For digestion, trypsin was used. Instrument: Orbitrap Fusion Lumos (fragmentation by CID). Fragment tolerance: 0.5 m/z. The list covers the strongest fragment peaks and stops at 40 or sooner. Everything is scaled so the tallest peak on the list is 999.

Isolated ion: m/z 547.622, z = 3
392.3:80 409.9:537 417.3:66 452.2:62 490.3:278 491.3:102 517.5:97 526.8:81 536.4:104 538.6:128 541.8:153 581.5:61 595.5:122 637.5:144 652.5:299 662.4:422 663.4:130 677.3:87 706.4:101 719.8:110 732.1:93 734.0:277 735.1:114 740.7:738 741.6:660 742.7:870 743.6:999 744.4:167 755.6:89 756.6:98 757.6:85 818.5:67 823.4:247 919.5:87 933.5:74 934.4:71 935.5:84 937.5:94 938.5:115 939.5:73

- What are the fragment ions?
  y3 = 452.2, y5 = 662.4, y6 = 818.5, y6^2+ = 409.9, y7 = 933.5, y10^3+ = 417.3, b1 = 392.3, b5 = 823.4, b6^2+ = 490.3, b8^2+ = 595.5, b9^2+ = 652.5, b10^2+ = 734.0, prec-H2O^3+ = 541.8, y5 M+1 = 663.4

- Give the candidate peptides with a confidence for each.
  [+304.2071]-SVGC[+57.0215]DRPINYR [very strong, 99%]